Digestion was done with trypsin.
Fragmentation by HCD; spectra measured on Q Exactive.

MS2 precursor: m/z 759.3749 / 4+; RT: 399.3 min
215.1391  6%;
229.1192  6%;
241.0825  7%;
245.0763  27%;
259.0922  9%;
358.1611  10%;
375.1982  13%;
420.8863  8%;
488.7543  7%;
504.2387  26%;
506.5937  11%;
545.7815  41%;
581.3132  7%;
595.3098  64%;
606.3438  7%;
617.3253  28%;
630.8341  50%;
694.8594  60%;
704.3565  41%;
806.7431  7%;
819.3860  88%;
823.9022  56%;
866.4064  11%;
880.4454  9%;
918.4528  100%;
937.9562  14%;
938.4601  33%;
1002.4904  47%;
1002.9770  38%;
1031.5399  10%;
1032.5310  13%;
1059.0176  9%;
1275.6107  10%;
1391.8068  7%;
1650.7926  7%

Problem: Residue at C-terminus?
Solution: Arginine (R)

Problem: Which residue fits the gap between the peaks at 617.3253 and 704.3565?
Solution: Delta = 87.0312; match: serine (S) (residue mass 87.0320).

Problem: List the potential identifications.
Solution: LRAGAHGQNANVAQEELDEIVDSIEAER - 0.99

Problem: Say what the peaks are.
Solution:
229.12  internal LD
241.08  internal EE-H2O
245.08  internal DE
259.09  internal EE
358.16  internal ELD
375.20  y3
420.89  b13³⁺
488.75  b10²⁺
504.24  y4
506.59  b15³⁺
545.78  b11²⁺
595.31  b12²⁺
606.34  b6
617.33  y5
630.83  b13²⁺
694.86  b14²⁺
704.36  y6
819.39  y7
823.90  b16²⁺
880.45  b17²⁺
918.45  y8
937.96  b18²⁺
1002.49  b19²⁺
1031.54  y9
1059.02  b20²⁺
1275.61  y11

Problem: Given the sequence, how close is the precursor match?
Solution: -1.5 ppm, based on a calculated m/z of 759.3761.

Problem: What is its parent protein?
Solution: Major facilitator superfamily (MFS) profile domain-containing protein (TRIADDRAFT_64243, B3S799, Trichoplax adhaerens), residues 240 to 267.

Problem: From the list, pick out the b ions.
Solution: b6, b10, b11, b12, b13, b14, b15, b16, b17, b18, b19 and b20.